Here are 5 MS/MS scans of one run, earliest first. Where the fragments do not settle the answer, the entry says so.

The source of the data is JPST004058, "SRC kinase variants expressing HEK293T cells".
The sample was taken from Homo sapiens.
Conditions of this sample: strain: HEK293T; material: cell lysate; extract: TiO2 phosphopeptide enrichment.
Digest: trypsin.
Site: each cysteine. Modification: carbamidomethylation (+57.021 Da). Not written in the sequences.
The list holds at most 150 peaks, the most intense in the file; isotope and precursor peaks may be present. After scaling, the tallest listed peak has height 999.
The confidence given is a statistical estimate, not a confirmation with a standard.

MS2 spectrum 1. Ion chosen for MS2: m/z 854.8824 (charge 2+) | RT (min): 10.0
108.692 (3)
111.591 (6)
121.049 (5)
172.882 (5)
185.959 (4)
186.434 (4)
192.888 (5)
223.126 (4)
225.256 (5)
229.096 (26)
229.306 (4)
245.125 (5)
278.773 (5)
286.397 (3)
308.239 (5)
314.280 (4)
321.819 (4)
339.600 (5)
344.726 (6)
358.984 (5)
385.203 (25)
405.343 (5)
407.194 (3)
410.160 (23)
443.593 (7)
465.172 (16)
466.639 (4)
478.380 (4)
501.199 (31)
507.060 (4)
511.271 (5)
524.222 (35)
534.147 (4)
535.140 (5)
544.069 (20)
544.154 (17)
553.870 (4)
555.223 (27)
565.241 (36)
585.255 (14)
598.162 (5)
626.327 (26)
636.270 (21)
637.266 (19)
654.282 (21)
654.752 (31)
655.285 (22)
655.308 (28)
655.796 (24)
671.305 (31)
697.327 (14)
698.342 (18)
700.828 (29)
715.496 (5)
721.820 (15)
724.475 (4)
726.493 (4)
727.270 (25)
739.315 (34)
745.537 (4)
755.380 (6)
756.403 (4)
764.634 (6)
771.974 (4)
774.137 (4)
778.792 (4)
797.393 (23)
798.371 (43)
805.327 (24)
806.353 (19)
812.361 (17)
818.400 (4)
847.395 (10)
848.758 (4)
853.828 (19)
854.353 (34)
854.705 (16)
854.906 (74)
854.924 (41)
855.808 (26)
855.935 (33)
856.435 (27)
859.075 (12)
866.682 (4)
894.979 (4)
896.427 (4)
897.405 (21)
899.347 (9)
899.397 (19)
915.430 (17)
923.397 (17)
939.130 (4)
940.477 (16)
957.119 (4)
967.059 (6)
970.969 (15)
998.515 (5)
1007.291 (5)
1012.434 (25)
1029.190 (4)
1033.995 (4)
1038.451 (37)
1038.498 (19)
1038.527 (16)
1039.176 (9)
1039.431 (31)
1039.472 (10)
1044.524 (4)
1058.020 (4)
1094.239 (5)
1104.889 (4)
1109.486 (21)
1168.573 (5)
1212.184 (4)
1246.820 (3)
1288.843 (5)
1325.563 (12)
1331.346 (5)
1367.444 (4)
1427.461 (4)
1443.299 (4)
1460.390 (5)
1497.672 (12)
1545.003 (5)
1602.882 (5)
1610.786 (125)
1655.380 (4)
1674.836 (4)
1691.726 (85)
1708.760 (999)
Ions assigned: 697.33 (y6); 812.36 (y7 +D); 1038.45 (y9 +PE); 1109.49 (y10 +A); 671.31 (b7); 897.41 (b9 +PE); 1012.43 (b10 +D); 940.48 (y9-H3PO4); 739.32 (y14-H2O(2+)); 654.28 (b7-NH3); 1708.76 (precursor)
Potential peptides:
#1 VNNGNTAPEDSS[Phospho]PAKK - 70%
#2 VNNGNTAPEDS[Phospho]SPAKK - 20%

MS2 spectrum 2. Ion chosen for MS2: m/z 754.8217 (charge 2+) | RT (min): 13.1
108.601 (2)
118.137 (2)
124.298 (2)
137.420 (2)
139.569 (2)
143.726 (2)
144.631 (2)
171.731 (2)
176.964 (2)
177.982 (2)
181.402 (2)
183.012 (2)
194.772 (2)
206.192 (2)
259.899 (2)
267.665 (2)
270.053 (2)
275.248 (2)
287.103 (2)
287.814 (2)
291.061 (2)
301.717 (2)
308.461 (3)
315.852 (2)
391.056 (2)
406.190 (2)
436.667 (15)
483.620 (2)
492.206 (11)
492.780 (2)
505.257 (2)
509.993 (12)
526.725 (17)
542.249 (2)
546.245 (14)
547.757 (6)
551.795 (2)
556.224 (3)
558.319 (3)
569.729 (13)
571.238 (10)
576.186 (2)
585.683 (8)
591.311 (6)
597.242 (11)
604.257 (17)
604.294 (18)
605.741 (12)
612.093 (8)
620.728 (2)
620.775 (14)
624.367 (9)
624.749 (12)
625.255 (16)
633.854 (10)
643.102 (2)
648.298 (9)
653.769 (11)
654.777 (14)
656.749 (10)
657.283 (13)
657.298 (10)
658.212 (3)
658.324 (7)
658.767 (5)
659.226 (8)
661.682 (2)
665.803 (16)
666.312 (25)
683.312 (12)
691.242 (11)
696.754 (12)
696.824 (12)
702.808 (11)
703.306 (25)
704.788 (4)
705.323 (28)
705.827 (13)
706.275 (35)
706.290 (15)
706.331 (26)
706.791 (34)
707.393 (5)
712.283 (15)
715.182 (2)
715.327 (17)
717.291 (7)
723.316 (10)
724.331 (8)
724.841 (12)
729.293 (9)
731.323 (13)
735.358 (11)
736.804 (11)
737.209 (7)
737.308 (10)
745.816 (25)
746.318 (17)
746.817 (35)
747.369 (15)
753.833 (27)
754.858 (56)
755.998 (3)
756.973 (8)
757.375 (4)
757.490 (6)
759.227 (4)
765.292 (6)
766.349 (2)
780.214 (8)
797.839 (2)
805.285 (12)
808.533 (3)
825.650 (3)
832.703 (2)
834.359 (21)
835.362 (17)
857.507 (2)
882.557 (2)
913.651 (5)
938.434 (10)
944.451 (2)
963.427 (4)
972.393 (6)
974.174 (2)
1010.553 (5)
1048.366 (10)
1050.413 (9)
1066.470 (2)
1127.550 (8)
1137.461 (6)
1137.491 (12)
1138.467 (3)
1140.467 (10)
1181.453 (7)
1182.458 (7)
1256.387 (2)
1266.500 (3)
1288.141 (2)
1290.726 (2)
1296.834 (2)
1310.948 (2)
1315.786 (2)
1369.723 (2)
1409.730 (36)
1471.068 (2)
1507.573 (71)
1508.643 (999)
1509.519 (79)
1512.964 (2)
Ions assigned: 648.30 (y6); 705.32 (y7 +G); 834.36 (y8 +E); 1050.41 (y10 +SE); 1137.46 (y11 +S); 1266.50 (y12 +E); 546.25 (b5); 624.75 (y12-H2O(2+)); 625.26 (y12-NH3(2+)); 657.28 (b6-H2O); 745.82 (precursor-H2O(2+)); 1508.64 (precursor); 746.32 (precursor-H2O(2+) iso1); 835.36 (y8 iso1); 1138.47 (y11 iso1)
Potential peptides:
#1 ELESSEEGGSAEER - 60%

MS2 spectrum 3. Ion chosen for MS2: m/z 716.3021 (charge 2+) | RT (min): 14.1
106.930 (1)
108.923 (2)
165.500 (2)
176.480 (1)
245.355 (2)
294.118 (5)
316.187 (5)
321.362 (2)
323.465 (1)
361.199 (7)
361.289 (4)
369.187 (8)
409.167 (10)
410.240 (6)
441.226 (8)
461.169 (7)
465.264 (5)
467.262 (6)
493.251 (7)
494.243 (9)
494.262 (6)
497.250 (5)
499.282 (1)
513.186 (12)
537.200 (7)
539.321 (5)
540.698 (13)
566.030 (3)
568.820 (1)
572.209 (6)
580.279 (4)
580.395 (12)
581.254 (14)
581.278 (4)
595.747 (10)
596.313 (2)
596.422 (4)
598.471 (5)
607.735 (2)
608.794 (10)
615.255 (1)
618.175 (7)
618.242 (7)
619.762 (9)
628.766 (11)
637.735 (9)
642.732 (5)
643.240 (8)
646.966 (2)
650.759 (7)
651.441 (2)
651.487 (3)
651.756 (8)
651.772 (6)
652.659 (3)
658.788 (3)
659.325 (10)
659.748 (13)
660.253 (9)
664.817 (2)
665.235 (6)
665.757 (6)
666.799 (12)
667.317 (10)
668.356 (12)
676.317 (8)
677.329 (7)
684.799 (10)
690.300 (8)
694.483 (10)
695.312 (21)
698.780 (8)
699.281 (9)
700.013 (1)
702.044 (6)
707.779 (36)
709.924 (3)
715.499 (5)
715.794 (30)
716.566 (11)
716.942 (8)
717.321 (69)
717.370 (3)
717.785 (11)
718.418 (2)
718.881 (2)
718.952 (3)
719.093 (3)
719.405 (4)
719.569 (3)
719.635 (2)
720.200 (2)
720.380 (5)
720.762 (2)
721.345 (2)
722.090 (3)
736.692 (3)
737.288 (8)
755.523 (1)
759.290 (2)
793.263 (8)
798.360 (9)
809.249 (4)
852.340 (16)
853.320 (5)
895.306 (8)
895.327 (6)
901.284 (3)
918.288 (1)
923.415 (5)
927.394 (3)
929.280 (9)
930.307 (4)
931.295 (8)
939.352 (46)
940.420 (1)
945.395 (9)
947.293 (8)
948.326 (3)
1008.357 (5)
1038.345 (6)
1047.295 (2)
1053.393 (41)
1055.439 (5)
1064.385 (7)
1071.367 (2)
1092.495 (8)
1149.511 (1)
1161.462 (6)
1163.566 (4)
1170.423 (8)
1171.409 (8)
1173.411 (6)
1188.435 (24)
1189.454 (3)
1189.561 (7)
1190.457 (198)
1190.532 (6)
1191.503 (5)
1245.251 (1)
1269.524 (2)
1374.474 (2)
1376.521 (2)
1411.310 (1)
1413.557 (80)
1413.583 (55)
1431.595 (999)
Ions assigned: 494.26 (y4); 737.29 (y5 +Y[Phospho]); 939.35 (y7 +SD); 1053.39 (y8 +N); 1190.46 (y9 +H); 659.75 (y10(2+) +Q); 493.25 (b4); 580.28 (b5 +S); 695.31 (b6 +D); 513.19 (b8(2+) +Y[Phospho]S); 1188.44 (b9 +Y); 643.24 (b10(2+) +P); 1173.41 (y9-NH3); 650.76 (y10-H2O(2+)); 361.20 (b3-H2O); 1008.36 (b8-NH3); 1170.42 (b9-H2O); 1171.41 (b9-NH3); 667.32 (precursor-H3PO4(2+)); 707.78 (precursor-NH3(2+)); 1431.60 (precursor); 660.25 (y10(2+) iso1)
Potential peptides:
#1 IQHNSDY[Phospho]SYPK - 65%
#2 IQHNSDYSY[Phospho]PK - 30%

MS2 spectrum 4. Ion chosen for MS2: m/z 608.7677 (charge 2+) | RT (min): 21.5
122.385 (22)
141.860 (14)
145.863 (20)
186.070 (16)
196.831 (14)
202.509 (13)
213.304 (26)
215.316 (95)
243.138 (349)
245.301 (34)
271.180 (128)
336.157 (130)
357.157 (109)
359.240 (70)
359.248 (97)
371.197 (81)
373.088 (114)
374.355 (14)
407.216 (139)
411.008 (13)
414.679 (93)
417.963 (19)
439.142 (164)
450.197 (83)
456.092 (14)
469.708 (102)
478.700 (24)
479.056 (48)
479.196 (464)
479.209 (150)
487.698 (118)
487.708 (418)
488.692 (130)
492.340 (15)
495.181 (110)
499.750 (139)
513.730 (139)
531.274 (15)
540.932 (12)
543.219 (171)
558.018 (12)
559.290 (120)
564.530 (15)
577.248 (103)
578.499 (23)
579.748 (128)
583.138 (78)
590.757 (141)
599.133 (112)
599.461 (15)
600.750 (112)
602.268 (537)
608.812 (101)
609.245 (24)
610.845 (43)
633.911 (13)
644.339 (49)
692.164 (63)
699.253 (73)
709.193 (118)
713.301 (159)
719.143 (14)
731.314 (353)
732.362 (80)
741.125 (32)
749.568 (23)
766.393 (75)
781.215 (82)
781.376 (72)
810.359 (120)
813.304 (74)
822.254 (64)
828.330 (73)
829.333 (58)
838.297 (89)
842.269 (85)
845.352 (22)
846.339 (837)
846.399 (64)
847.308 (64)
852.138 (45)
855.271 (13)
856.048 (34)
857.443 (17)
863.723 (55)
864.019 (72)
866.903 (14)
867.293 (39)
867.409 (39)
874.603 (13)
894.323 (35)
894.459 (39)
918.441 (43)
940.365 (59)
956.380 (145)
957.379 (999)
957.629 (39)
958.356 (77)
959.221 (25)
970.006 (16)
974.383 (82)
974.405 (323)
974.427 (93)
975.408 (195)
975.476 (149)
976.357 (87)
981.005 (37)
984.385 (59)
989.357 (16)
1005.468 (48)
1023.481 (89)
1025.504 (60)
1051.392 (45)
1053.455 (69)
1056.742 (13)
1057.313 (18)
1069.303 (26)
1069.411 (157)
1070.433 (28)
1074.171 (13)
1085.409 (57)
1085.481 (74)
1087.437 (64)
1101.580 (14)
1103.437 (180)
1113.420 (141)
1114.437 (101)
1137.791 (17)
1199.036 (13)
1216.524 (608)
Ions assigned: 359.24 (y3 +ALR); 602.27 (y4 +Y[Phospho]); 731.31 (y5 +E); 846.34 (y6 +D); 974.41 (y7 +Q); 487.71 (y7(2+)); 1103.44 (y8 +E); 243.14 (b2 +LE); 371.20 (b3 +Q); 271.18 (y2-NH3); 713.30 (y5-H2O); 357.16 (y5-H2O(2+)); 828.33 (y6-H2O); 956.38 (y7-H2O); 957.38 (y7-NH3); 478.70 (y7-H2O(2+)); 479.20 (y7-NH3(2+)); 1085.41 (y8-H2O); 543.22 (y8-H2O(2+)); 1216.52 (precursor); 829.33 (y6-H2O iso1); 975.41 (y7 iso1)
Potential peptides:
#1 LEQDEY[Phospho]ALR - 99%
Mass error: +2.9 ppm | Matched intensity: 49%

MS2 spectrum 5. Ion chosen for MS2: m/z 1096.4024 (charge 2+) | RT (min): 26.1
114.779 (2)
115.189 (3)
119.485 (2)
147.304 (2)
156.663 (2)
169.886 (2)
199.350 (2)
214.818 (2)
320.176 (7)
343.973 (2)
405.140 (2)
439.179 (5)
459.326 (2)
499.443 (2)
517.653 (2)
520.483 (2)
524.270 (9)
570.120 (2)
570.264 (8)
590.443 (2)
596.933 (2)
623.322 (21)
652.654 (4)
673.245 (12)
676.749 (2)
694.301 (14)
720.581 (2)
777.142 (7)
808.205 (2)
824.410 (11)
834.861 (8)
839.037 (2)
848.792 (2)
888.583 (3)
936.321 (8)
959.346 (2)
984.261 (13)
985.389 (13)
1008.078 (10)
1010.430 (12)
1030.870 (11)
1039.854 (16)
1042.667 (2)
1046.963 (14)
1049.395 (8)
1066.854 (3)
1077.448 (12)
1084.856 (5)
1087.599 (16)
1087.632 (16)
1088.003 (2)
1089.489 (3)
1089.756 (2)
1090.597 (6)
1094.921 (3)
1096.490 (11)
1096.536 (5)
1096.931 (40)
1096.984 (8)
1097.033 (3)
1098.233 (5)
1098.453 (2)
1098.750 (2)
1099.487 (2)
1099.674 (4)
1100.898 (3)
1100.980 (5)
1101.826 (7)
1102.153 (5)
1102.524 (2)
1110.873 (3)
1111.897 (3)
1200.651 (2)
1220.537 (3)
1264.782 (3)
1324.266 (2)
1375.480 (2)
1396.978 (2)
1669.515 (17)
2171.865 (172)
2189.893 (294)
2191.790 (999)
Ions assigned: 985.39 (y7); 1039.85 (y14(2+)); 524.27 (b4); 623.32 (b5 +V); 1030.87 (y14-H2O(2+)); 2191.79 (precursor)
Potential peptides:
#1 LHCIVT[Phospho]Y[Phospho]CEYCQEEK - 45%
#2 LHCIVTY[Phospho]CEY[Phospho]CQEEK - 10%